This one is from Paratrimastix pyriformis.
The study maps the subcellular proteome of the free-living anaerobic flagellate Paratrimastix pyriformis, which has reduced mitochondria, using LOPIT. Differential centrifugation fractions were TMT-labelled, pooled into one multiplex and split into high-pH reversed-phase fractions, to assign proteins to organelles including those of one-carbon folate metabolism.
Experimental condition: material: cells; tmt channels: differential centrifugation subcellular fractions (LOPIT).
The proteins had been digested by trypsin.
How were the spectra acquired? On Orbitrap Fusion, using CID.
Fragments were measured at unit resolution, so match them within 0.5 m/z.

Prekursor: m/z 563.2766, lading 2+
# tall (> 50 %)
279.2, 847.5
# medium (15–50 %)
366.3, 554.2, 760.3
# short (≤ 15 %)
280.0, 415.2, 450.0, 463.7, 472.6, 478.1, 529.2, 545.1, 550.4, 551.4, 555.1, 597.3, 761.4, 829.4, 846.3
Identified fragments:
279.2,y2
366.3,y3
554.2,p-H2O 2+
597.3,b3
760.3,b4
761.4,b4 M+1
829.4,b5-H2O
847.5,b5
First choice: [+229.1629]-GYFYSPY
ID confidence: confident
Other candidates: nothing close
Modifications: a TMT 6/10/11-plex tag on the N-terminus
Elemental formula: C54[13C]4H73N8[15N]O14
Theoretical neutral mass: 1124.5382 Da
Error: +0.4 ppm
Bonds covered: 3 of 6
Measured neutral mass: 1124.539 Da
Specificity: one end was not made by the enzyme